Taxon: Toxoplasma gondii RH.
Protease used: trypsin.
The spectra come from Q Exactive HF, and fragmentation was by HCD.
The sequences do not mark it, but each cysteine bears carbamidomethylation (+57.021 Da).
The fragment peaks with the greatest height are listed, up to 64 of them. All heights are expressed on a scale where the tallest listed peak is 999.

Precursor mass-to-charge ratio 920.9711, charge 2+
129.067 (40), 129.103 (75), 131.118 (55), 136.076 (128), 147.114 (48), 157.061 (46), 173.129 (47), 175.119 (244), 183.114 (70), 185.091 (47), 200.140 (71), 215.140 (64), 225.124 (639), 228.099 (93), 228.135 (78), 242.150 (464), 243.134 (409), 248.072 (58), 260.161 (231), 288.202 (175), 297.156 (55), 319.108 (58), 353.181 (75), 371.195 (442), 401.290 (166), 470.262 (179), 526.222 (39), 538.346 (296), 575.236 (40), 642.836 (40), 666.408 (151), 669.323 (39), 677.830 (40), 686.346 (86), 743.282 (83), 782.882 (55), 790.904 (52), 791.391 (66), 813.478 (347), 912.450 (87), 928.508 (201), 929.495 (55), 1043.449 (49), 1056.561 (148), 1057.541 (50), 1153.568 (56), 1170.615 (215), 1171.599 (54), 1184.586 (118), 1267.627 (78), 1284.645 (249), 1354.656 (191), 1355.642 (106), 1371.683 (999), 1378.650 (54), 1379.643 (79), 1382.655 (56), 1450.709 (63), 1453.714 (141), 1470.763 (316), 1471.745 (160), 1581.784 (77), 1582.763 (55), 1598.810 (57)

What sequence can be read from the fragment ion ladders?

Taking the precursor at m/z 920.9711 with its charge of 2+, we get a neutral mass of 1839.928 Da.

y series from the C-terminal end, starting value H2O + H+ (19.018):
y1 175.119: +156.101 = R
y2 288.202: +113.083 = L/I
y3 401.290: +113.088 = L/I
y4 538.346: +137.056 = H
y5 666.408: +128.062 = Q
y6 813.478: +147.070 = F
y7 928.508: +115.030 = D
y8 1056.561: +128.053 = Q
y9 1170.615: +114.054 = N
y10 1284.645: +114.030 = N
y11 1371.683: +87.038 = S
y12 1470.763: +99.080 = V
y13 1598.810: +128.047 = Q
Whole peptide (MH+) minus the last y ion: 242.12 = a gap (could be E + L/I, or K + N, in either order)

Reading from the N-terminal end, the b series starts at a proton (1.007):
b2 243.134: +242.127 = a gap (could be E + L/I, or K + N, in either order)
b3 371.195: +128.061 = Q
b4 470.262: +99.067 = V

From these steps alone: [242.127 Da]QVSNNQDFQHLLR. Mass does not tell L from I, so L stands for either.

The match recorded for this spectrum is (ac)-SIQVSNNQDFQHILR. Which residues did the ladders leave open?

Gap 242.127 -> (ac)-SI (242.127)
Calculated mass 1839.923 Da; observed 1839.928 Da.

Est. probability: 99%
Ions assigned: 175.119 = y1+ | 200.140 = int(QV-CO) | 215.140 = a2+ | 225.124 = b2-H2O+ | 228.135 = int(QV) | 242.150 = int(IQ) | 243.134 = b2+ | 288.202 = y2+ | 353.181 = b3-H2O+ | 371.195 = b3+ | 401.290 = y3+ | 470.262 = b4+ | 538.346 = y4+ | 642.836 = y10++ | 666.408 = y5+ | 677.830 = y11-NH3++ | 686.346 = y11++ | 790.904 = y13-H2O++ | 791.391 = y13-NH3++ | 813.478 = y6+ | 912.450 = parent-NH3++ | 928.508 = y7+ | 1056.561 = y8+ | 1153.568 = y9-NH3+ | 1170.615 = y9+ | 1267.627 = y10-NH3+ | 1284.645 = y10+ | 1354.656 = y11-NH3+ | 1371.683 = y11+ | 1453.714 = y12-NH3+ | 1470.763 = y12+ | 1581.784 = y13-NH3+ | 1598.810 = y13+